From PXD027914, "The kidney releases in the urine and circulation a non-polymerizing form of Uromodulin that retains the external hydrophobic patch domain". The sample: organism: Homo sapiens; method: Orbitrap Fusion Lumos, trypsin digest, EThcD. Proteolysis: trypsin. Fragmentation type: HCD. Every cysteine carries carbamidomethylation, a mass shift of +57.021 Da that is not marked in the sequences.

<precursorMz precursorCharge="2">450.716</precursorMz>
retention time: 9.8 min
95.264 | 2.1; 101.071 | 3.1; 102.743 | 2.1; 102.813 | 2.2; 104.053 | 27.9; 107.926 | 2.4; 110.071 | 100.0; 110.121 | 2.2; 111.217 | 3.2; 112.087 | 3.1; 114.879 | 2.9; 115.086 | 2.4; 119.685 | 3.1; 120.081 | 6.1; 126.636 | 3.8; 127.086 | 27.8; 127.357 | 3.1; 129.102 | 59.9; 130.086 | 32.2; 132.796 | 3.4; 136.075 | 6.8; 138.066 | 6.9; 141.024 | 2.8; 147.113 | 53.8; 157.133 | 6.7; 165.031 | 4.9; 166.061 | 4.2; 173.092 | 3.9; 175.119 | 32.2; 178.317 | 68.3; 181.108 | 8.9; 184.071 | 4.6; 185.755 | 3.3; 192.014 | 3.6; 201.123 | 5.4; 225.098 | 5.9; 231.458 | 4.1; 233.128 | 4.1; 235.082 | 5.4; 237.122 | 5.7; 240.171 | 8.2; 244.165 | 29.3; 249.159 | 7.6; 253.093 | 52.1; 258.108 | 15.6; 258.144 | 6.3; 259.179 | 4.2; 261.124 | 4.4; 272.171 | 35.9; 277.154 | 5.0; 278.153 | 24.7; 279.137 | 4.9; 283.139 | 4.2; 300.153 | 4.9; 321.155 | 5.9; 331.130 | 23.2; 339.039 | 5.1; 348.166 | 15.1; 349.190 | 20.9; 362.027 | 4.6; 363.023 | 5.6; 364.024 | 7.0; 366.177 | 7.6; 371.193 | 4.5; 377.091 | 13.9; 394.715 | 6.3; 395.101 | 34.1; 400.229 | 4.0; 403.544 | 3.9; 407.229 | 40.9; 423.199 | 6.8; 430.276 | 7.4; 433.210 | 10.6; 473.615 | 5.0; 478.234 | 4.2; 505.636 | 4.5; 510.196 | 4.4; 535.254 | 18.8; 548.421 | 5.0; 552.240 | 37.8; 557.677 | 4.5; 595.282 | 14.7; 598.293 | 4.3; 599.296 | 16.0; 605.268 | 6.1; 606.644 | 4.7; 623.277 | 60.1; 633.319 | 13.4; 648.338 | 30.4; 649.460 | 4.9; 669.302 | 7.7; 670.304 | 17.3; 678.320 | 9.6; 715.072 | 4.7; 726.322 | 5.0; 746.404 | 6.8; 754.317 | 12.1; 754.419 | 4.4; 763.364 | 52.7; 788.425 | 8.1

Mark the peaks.
y1	147.113
y2	278.153
y3	349.190
y4	478.234
y5	535.254
y6	648.338
y7	763.364
b2	253.093
b3	366.177
b4	423.199
b5	552.240
b6	623.277
b7	754.317
y1-H2O	129.102
y1-NH3	130.086
y2-NH3	261.124
b2-H2O	235.082
b3-H2O	348.166
b6-H2O	605.268
a2	225.098
a6	595.282
a7	726.322
GEA internal	258.108
IGE internal	300.153
IGEA internal	371.193
M immonium	104.053
H immonium	110.071

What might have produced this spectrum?
1. HDIGEAMK - 0.99

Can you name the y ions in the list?
y1, y2, y3, y4, y5, y6 and y7.

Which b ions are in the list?
b2, b3, b4, b5, b6 and b7.

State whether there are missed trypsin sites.
No, none.

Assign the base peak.
m/z 110.071 is assigned as H immonium, that is, the immonium ion of histidine.